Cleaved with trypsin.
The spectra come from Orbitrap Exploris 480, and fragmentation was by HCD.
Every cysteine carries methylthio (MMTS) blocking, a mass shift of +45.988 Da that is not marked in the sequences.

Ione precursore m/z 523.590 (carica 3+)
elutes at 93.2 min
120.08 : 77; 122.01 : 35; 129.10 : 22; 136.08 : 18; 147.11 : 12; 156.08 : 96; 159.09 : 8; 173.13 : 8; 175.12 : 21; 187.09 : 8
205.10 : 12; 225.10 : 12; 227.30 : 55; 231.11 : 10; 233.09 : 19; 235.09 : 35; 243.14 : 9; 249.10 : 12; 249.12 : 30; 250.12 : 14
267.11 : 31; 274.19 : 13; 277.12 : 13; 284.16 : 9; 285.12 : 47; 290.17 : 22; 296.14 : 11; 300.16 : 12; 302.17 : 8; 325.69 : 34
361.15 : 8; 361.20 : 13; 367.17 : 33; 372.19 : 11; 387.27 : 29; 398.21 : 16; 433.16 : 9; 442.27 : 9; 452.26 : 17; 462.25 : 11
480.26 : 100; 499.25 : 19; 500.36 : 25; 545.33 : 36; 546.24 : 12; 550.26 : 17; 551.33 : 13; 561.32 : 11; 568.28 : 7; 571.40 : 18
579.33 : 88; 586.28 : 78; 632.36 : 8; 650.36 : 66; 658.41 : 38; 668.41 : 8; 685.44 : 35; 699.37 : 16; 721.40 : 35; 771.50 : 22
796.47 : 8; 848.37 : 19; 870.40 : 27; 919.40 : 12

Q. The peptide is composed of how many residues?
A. Number of residues: 15.

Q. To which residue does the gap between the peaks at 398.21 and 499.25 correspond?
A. The separation is 101.04, consistent with threonine (T) at residue mass 101.05.

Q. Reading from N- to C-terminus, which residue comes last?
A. Histidine, written H.

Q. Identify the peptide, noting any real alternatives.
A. HSAALVAACISTIEH
Confidence: firm, 99%

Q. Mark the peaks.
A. 156.08 y1, 225.10 b2, 243.14 IE internal, 267.11 y2-H2O, 284.16 IST-H2O internal, 285.12 y2, 290.17 b6²⁺, 296.14 b3, 302.17 IST internal, 325.69 b7²⁺, 361.20 b8²⁺, 367.17 b4, 398.21 y3, 452.26 a5, 462.25 b5-H2O, 480.26 b5, 499.25 y4, 551.33 a6, 561.32 b6-H2O, 568.28 y5-H2O, 579.33 b6, 586.28 y5, 632.36 b7-H2O, 650.36 b7, 699.37 y6, 721.40 b8, 848.37 y7, 870.40 b9, 919.40 y8

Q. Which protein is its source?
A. Methylcrotonoyl-CoA carboxylase subunit alpha, mitochondrial (MCCA, Q42523), residues 505 to 519; the same sequence is also encoded elsewhere (other genes: 2).

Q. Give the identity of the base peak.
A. Ion b5 is the peak at m/z 480.26: the first 5 residues (HSAAL), charge 1+.